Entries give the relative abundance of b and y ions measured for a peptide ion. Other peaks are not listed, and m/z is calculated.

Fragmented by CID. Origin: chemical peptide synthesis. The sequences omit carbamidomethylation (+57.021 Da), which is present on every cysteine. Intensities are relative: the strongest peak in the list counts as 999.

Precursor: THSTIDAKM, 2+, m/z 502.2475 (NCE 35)
655.305/999(b6) 765.381/979(y7)
349.190/949(y3) 239.114/669(b2)
726.342/460(b7) 427.722/170(b8++)
678.349/170(y6) 451.724/150(y8++)
854.437/140(b8) 278.153/120(y2)
326.146/90(b3) 540.278/90(b5)
464.217/70(y4) 150.058/50(y1)
577.301/50(y5) 427.194/30(b4)
328.156/10(b6++)

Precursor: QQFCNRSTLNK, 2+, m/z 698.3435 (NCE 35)
625.291/999(b10++) 1135.531/500(b9)
1139.563/500(y9) 992.494/333(y8)
261.156/166(y2) 570.285/166(y9++)
634.314/166(y10++)

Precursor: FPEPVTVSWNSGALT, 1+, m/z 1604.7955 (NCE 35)
1485.737/999(b14) 1231.632/330(y12)
1372.653/330(b13) 770.408/250(b7)
1157.563/180(b10) 1457.727/150(y14)
1043.520/120(b9) 1244.595/110(b11)
835.394/70(y8) 570.292/60(b5)
857.440/60(b8) 1035.510/60(y10)
1301.616/60(b12) 748.362/40(y7)
1360.674/40(y13) 671.340/20(b6)
934.463/20(y9) 562.283/10(y6)

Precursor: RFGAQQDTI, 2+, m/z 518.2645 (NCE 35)
452.717/999(b8++) 904.427/180(b8)
560.294/140(b5) 803.379/140(b7)
688.353/130(b6) 233.150/80(y2)
476.235/70(y4) 432.235/60(b4)
304.177/30(b2) 348.177/30(y3)
604.294/30(y5) 344.680/20(b6++)
361.198/20(b3) 402.193/20(b7++)
732.352/20(y7)

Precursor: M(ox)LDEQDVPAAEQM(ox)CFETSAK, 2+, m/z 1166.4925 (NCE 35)
1485.635/999(y13) 847.350/250(b7)
1246.508/90(y10) 1317.545/80(y11)
1117.465/70(y9) 748.282/60(b6)
1584.703/50(y14) 1086.477/40(b10)
1699.730/40(y15) 842.371/30(y7)
989.407/30(y8) 1015.440/30(b9)
1215.520/30(b11) 376.154/20(b3)
505.196/20(b4) 633.255/20(b5)
978.919/20(y17++) 1388.582/20(y12)
406.230/10(y4) 682.341/10(y6)
743.321/10(y13++) 944.403/10(b8)
1343.578/10(b12) 1490.614/10(b13)
1926.755/10(b16)

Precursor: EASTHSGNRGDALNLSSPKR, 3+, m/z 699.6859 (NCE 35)
687.415/999(y6) 786.416/639(y15++)
854.945/390(y16++) 574.331/300(y5)
742.900/250(y14++) 801.458/230(y7)
648.800/150(b13++) 948.985/150(y18++)
556.739/140(b11++) 762.363/140(b15++)
961.969/140(b19++) 657.368/130(y12++)
985.579/120(y9) 487.299/90(y4)
592.258/90(b12++) 493.293/80(y9++)
670.279/80(b7) 905.469/80(y17++)
400.267/70(y3) 914.542/70(y8)
401.233/60(y7++) 613.258/60(b6)
526.226/50(b5) 705.821/50(b14++)
457.775/30(y8++) 499.226/30(b10++)
805.880/30(b16++) 849.396/30(b17++)
940.423/30(b9) 344.211/20(y6++)
470.715/20(b9++) 714.389/20(y13++)
784.322/20(b8) 897.922/20(b18++)
1112.472/20(b11) 1296.593/20(b13)
389.167/10(b4) 579.317/10(y11++)
1183.509/10(b12)

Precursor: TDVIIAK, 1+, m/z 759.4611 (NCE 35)
543.386/999(y5) 429.234/729(b4)
542.318/440(b5) 316.150/420(b3)
331.234/310(y3) 613.356/260(b6)
444.318/130(y4) 218.150/30(y2)
658.413/20(y6)

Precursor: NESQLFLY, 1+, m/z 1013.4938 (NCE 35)
832.420/999(b7) 719.336/420(b6)
572.267/190(b5) 555.318/80(y4)
770.408/70(y6) 683.376/50(y5)
459.183/40(b4) 442.234/20(y3)
331.125/10(b3)

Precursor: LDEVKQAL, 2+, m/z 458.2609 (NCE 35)
687.404/999(y6) 784.420/909(b7)
229.118/829(b2) 392.714/579(b7++)
558.361/460(y5) 358.161/350(b3)
401.719/240(y7++) 230.150/180(y4++)
713.383/180(b6) 802.430/180(y7)
344.205/160(y6++) 203.139/100(y2)
331.198/90(y3) 132.102/70(y1)
357.195/50(b6++) 585.324/40(b5)
293.166/10(b5++)

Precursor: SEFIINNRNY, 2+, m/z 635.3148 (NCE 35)
680.311/999(y5) 793.395/929(y6)
477.234/470(b4) 364.150/460(b3)
527.277/420(y8++) 590.318/380(b5)
544.778/350(b9++) 906.479/260(y7)
566.268/230(y4) 974.505/190(b8)
1053.548/160(y8) 217.082/130(b2)
452.225/110(y3) 591.799/100(y9++)
296.124/80(y2) 704.361/70(b6)
1088.548/40(b9) 487.756/30(b8++)
818.404/30(b7) 453.743/20(y7++)

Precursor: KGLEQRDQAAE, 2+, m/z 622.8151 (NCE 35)
549.289/999(b10++) 1116.528/779(y10)
513.770/729(b9++) 827.437/609(b7)
817.380/410(y7) 558.768/270(y10++)
478.251/230(b8++) 946.422/190(y8)
428.250/140(b4) 689.321/120(y6)
1059.506/120(y9) 414.222/110(b7++)
418.193/110(y4) 712.410/80(b6)
955.496/60(b8) 219.098/50(y2)
1026.533/50(b9) 1097.570/40(b10)
299.208/30(b3) 290.135/20(y3)
530.257/20(y9++) 533.220/20(y5)
556.309/20(b5)

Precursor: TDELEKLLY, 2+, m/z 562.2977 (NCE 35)
942.514/999(b8) 182.081/360(y1)
829.430/260(b7) 665.387/220(y5)
907.513/180(y7) 778.471/170(y6)
471.761/160(b8++) 536.344/140(y4)
217.082/120(b2) 295.165/120(y2)
588.251/110(b5) 346.124/100(b3)
459.209/100(b4) 716.346/60(b6)
389.739/40(y6++) 408.249/30(y3)
415.219/30(b7++) 454.260/30(y7++)